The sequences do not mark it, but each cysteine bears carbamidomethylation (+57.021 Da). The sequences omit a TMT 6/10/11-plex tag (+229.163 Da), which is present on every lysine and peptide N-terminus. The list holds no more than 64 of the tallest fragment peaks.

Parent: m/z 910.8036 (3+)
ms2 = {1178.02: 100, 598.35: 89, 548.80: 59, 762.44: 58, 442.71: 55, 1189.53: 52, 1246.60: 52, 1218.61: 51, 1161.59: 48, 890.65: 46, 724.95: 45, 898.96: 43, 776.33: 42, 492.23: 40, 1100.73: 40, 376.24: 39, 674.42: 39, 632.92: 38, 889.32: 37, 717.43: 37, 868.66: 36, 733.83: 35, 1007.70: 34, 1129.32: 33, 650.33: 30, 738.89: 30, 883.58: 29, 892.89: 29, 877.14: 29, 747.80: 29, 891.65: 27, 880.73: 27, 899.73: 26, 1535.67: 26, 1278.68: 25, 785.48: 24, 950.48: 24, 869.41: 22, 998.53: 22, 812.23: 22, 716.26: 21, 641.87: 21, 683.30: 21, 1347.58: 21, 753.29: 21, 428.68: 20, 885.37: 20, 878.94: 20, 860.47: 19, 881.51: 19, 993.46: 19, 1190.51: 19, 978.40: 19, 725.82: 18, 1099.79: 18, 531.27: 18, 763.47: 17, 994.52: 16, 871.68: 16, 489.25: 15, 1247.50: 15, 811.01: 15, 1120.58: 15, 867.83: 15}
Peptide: EYQPHVIVSTTGPNPFTTLT(fo)DR
Est. probability: 40%
Runners-up: EYQPHVIVSTTGPNPFTT(fo)LTDR - 20%; EYQPHVIVSTTGPNPFT(fo)TLTDR - 15%; EYQPHVIVSTT(fo)GPNPFTTLTDR - 10%
Source protein: Alpha-adducin (ADD1, P35611); Protein's organism: Homo sapiens
Peak annotations for the first candidate:
ion	m/z
b5(2+)	442.71
b6(2+)	492.23
b7(2+)	548.80
b8(2+)	598.35
b9(2+)	641.87
b3	650.33
y12(2+)	674.42
y13(2+)	724.95
b12-H2O(2+)	762.44
b13-H2O(2+)	811.01
b14(2+)	877.14
y8	978.40
y10	1189.53
y10 M+1	1190.51
y11	1246.60
y11 M+1	1247.50
b21(2+)	1278.68
y12	1347.58
y14	1535.67

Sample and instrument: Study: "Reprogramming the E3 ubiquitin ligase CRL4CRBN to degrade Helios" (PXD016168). The sample originates from Homo sapiens. Proteins were proteolysed with trypsin. Fragmentation by CID; spectra measured on Orbitrap Fusion Lumos. Low-resolution MS/MS; allow 0.5 m/z on fragment masses.